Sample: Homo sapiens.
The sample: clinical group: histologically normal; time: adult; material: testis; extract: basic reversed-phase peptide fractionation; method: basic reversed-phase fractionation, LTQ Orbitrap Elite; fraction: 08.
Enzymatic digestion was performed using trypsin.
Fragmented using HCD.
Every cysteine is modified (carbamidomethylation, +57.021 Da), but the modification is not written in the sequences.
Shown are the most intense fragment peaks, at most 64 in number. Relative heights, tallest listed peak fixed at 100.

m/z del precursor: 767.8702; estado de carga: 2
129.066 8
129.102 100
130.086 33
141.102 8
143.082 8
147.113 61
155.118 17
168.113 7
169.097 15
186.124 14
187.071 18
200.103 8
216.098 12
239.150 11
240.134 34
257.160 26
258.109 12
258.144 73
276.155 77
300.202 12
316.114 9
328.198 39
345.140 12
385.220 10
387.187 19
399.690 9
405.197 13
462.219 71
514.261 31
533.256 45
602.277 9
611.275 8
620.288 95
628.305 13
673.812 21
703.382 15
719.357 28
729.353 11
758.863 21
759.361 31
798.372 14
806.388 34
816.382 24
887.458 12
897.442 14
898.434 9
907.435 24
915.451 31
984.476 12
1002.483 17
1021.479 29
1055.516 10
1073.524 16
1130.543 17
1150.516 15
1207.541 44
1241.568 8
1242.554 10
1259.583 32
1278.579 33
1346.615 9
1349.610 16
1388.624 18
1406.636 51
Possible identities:
1. KGAAGENTSVSAGEEK, 0.99
Modifications: none | Elemental formula: C61H103N19O27 | Share of listed intensity explained: 95% | Bond coverage: 15 of 15 | Source protein: Testis-specific Y-encoded-like protein 5 (TSPYL5, Q86VY4) | Taxon: Homo sapiens | Stretches of unproven order: none
Peaks accounted for: y1 = 147.113; y2 = 276.155; y3 = 405.197; y4 = 462.219; y5 = 533.256; y6 = 620.288; y7 = 719.357; y8 = 806.388; y9 = 907.435; y10 = 1021.479; y11 = 1150.516; y12 = 1207.541; y13 = 1278.579; y14 = 1349.610; y15 = 1406.636; b2 = 186.124; b3 = 257.160; b4 = 328.198; b5 = 385.220; b6 = 514.261; b7 = 628.305; b8 = 729.353; b9 = 816.382; b10 = 915.451; b11 = 1002.483; b12 = 1073.524; b13 = 1130.543; b14 = 1259.583; b15 = 1388.624; y1-H2O = 129.102; y1-NH3 = 130.086; y2-H2O = 258.144; y3-H2O = 387.187; y6-H2O = 602.277; b2-H2O = 168.113; b2-NH3 = 169.097; b3-H2O = 239.150; b3-NH3 = 240.134; b7-NH3 = 611.275; b9-H2O = 798.372; b9-H2O++ = 399.690; b10-H2O = 897.442; b11-H2O = 984.476; b12-H2O = 1055.516; b14-H2O = 1241.568; b14-NH3 = 1242.554; a4 = 300.202; a10 = 887.458; prec-H2O++ = 758.863; prec-NH3++ = 759.361; int. GA = 129.066; int. AA = 143.082; int. GE = 187.071; int. GAA = 200.103; int. NT = 216.098; int. AGE = 258.109; int. GEE = 316.114; int. ENT = 345.140